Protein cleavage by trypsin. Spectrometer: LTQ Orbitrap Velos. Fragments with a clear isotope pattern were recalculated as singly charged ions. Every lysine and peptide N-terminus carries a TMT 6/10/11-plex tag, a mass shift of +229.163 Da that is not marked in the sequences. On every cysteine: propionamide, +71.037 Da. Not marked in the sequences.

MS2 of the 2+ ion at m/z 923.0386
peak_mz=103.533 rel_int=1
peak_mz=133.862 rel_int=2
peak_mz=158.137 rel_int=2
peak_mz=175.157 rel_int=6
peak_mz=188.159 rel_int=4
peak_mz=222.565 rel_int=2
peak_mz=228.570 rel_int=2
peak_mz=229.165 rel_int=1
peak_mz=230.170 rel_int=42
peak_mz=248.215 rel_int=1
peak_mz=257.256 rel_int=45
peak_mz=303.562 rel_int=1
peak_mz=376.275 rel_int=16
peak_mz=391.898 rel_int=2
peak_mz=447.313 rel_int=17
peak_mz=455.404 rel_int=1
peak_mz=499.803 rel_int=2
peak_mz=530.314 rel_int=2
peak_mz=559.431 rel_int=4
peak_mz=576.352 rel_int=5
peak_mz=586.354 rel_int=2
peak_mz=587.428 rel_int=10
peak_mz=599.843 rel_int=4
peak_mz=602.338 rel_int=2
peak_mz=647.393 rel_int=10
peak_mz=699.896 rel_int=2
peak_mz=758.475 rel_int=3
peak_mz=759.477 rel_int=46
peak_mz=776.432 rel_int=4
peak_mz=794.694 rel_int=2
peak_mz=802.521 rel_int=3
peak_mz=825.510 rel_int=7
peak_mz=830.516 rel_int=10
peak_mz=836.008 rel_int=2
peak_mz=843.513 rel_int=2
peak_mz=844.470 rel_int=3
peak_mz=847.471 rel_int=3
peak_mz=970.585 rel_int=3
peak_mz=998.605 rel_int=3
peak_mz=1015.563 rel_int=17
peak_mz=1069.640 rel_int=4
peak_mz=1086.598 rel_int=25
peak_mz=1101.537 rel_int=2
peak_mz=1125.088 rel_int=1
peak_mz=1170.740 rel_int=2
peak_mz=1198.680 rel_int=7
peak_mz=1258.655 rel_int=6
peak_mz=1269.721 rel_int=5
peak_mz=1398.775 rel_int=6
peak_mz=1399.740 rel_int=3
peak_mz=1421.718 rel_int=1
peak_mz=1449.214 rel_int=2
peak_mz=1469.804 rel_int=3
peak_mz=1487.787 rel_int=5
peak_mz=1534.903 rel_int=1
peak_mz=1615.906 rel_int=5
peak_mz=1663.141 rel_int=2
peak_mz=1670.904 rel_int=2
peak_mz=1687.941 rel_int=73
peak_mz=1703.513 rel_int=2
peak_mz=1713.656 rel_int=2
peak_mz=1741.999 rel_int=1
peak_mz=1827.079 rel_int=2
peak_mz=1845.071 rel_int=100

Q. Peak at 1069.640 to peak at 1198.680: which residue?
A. They sit 129.040 apart, and that matches glutamate (E) (residue mass 129.043).

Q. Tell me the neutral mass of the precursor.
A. 1844.063 Da, where the mass equals 2 times (m/z − 1.00728).

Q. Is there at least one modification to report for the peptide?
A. No reportable modification.

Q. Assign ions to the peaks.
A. 376.275 [y_1] | 447.313 [y_2] | 576.352 [y_3] | 647.393 [y_4] | 776.432 [y_5] | 847.471 [y_6] | 1015.563 [y_8] | 1086.598 [y_9] | 1258.655 [y_11] | 587.428 [b_1] | 759.477 [b_3] | 830.516 [b_4] | 998.605 [b_6] | 499.803 [b_6^2] | 1069.640 [b_7] | 1198.680 [b_8] | 599.843 [b_8^2] | 1269.721 [b_9] | 1398.775 [b_10] | 1469.804 [b_11] | 559.431 [a_1] | 802.521 [a_4] | 1845.071 [parent] | 230.170 [whole tag]

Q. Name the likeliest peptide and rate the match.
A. KGDAPAAEAEAK
Estimated probability: 0.99